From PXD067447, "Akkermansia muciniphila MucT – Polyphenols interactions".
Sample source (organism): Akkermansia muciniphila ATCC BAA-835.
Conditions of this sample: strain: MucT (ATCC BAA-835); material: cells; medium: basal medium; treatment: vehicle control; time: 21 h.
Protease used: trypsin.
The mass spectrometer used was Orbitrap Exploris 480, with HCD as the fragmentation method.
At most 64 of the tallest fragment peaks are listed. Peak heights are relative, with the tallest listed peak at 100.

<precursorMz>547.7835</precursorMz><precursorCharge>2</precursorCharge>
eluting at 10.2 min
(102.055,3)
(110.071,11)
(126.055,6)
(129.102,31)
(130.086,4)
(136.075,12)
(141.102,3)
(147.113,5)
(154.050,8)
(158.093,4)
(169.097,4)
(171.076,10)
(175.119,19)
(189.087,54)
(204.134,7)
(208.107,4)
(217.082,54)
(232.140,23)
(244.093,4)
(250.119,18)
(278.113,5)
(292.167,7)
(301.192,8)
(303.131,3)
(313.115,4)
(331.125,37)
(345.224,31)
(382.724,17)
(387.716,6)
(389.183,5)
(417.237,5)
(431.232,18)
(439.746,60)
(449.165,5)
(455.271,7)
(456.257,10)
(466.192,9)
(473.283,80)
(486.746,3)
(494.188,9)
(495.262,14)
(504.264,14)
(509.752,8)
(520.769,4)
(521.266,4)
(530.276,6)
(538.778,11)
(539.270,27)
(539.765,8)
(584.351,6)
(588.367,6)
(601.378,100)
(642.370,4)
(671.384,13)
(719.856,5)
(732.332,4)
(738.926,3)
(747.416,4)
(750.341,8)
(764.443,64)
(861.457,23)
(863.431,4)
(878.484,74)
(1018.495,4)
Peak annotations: immonium E at 102.055, immonium Y at 136.075, y1-NH3 at 158.093, y1 at 175.119, a2 at 189.087, b2 at 217.082, y2 at 232.140, EN internal at 244.093, NY-CO internal at 250.119, NY internal at 278.113, YK internal at 292.167, y5²⁺ at 301.192, a3 at 303.131, b3-H2O at 313.115, b3 at 331.125, y3 at 345.224, y6²⁺ at 382.724, y7-NH3²⁺ at 431.232, y7²⁺ at 439.746, y4-H2O at 455.271, y4-NH3 at 456.257, a4 at 466.192, y4 at 473.283, b4 at 494.188, y8-H2O²⁺ at 495.262, y8²⁺ at 504.264, precursor-H2O²⁺ at 538.778, precursor-NH3²⁺ at 539.270, y5-NH3 at 584.351, y5 at 601.378, b6-H2O at 732.332, y6-NH3 at 747.416, b6 at 750.341, y6 at 764.443, y7-NH3 at 861.457, b7 at 863.431, y7 at 878.484
Top hit: SENYKQLGR (0.99)
Formula: C46H75N15O16 | Calculated mass: 1093.5516 Da | Error: +0.8 ppm | Bonds covered: 8 of 8 | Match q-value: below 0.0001 | Measured neutral mass: 1093.552 Da | Order not shown by the fragments: none